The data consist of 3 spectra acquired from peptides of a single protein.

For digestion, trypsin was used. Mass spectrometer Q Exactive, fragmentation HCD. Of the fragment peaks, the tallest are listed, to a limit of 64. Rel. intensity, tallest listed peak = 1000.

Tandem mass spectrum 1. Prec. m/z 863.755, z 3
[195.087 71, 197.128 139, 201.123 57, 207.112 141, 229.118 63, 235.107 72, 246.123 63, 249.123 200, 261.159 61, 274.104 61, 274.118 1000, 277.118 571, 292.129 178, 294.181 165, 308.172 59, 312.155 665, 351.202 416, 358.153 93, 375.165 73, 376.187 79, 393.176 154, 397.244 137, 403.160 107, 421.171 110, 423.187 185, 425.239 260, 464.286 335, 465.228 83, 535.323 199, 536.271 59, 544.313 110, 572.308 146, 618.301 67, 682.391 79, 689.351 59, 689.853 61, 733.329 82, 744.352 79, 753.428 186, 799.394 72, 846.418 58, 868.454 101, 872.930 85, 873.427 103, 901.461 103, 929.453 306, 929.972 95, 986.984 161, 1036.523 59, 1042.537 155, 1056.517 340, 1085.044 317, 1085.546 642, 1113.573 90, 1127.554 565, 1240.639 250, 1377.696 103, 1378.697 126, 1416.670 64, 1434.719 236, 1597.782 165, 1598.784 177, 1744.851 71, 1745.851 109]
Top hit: GSFEPVDLFYGHIAGMDAFALGFK (almost certain, 99%)
Peaks accounted for: 294.181 is y2, 351.202 is y3, 464.286 is y4, 535.323 is y5, 682.391 is y6, 753.428 is y7, 868.454 is y8, 1056.517 is y10, 1127.554 is y11, 1240.639 is y12, 1377.696 is y13, 689.351 is y13(2+), 1434.719 is y14, 1597.782 is y15, 799.394 is y15(2+), 1744.851 is y16, 872.930 is y16(2+), 986.984 is y18(2+), 1036.523 is y19(2+), 1085.044 is y20(2+), 292.129 is b3, 421.171 is b4, 274.118 is b3-18, 403.160 is b4-18, 393.176 is a4, 195.087 is GH internal, 197.128 is PV internal, 201.123 is DL-28 internal, 207.112 is SF-28 internal, 229.118 is DL internal, 235.107 is SF internal, 249.123 is FE-28 internal, 261.159 is LF internal, 277.118 is FE internal, 308.172 is GHI internal, 312.155 is PVD internal, 358.153 is YGH internal, 376.187 is DLF internal, 425.239 is PVDL internal, 572.308 is PVDLF internal, 689.853 is y13(2+) 13C, 873.427 is y16(2+) 13C, 1085.546 is y20(2+) 13C, 1378.697 is y13 13C, 1598.784 is y15 13C, 1745.851 is y16 13C

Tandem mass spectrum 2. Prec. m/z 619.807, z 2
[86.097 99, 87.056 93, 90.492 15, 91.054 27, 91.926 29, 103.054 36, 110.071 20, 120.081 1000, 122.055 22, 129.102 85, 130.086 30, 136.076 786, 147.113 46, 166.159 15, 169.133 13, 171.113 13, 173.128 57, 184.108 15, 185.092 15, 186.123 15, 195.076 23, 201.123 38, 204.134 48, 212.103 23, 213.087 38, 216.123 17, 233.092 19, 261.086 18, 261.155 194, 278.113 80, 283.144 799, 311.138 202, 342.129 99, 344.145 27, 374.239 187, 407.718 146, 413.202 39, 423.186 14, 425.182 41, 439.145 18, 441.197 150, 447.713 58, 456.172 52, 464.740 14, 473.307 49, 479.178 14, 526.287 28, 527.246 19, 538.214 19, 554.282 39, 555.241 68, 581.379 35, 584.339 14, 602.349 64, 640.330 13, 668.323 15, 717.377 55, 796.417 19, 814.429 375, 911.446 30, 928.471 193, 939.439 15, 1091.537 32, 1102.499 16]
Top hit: FYNPDEVIGGK (almost certain, 99%)
Peaks accounted for: 147.113 is y1, 204.134 is y2, 261.155 is y3, 374.239 is y4, 473.307 is y5, 602.349 is y6, 717.377 is y7, 814.429 is y8, 407.718 is y8(2+), 928.471 is y9, 464.740 is y9(2+), 1091.537 is y10, 311.138 is b2, 425.182 is b3, 129.102 is y1-18, 130.086 is y1-17, 186.123 is y2-18, 584.339 is y6-18, 796.417 is y8-18, 911.446 is y9-17, 283.144 is a2, 171.113 is IG internal, 184.108 is NP-28 internal, 185.092 is PD-28 internal, 212.103 is NP internal, 213.087 is PD internal, 278.113 is YN internal, 342.129 is PDE internal, 344.145 is DEV internal, 441.197 is PDEV internal, 456.172 is NPDE internal, 554.282 is PDEVI internal, 86.097 is L/I immonium, 87.056 is N immonium, 120.081 is F immonium, 136.076 is Y immonium

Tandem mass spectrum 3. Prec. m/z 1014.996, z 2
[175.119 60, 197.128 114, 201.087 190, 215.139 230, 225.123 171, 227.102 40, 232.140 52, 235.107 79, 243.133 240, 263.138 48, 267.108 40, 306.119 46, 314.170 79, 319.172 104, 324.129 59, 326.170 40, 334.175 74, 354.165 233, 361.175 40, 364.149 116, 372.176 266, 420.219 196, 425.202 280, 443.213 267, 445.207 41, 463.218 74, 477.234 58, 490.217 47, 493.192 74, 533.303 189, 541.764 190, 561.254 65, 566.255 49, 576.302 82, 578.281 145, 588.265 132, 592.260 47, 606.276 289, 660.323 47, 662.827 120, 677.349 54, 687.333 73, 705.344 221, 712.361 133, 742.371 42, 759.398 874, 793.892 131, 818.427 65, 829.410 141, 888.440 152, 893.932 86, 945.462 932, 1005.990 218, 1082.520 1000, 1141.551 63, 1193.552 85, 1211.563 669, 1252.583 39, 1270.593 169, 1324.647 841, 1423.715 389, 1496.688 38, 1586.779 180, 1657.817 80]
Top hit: ELEAYVLEHGEPEITSGR (almost certain, 99%)
Peaks accounted for: 175.119 is y1, 232.140 is y2, 319.172 is y3, 420.219 is y4, 533.303 is y5, 759.398 is y7, 888.440 is y8, 945.462 is y9, 1082.520 is y10, 541.764 is y10(2+), 1211.563 is y11, 1324.647 is y12, 662.827 is y12(2+), 1423.715 is y13, 712.361 is y13(2+), 1586.779 is y14, 793.892 is y14(2+), 1657.817 is y15, 829.410 is y15(2+), 893.932 is y16(2+), 243.133 is b2, 372.176 is b3, 443.213 is b4, 606.276 is b5, 705.344 is b6, 818.427 is b7, 1141.551 is b10, 1270.593 is b11, 1496.688 is b13, 742.371 is y7-17, 1193.552 is y11-18, 225.123 is b2-18, 354.165 is b3-18, 425.202 is b4-18, 588.265 is b5-18, 687.333 is b6-18, 1252.583 is b11-18, 215.139 is a2, 578.281 is a5, 677.349 is a6, 1005.990 is prec-18(2+), 201.087 is EA internal, 227.102 is EP internal, 235.107 is AY internal, 263.138 is YV internal, 267.108 is EH internal, 306.119 is EHG-18 internal, 314.170 is LEA internal, 324.129 is EHG internal, 334.175 is AYV internal, 364.149 is EAY internal, 463.218 is EAYV internal, 477.234 is LEAY internal

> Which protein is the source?
Xylose isomerase (xylA2, L7VN56, Thermoclostridium stercorarium).

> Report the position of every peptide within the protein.
FYNPDEVIGGK (26-36), GSFEPVDLFYGHIAGMDAFALGFK (346-369), ELEAYVLEHGEPEITSGR (408-425).

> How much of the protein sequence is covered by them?
They cover 12% of the protein, 53 of its 441 residues.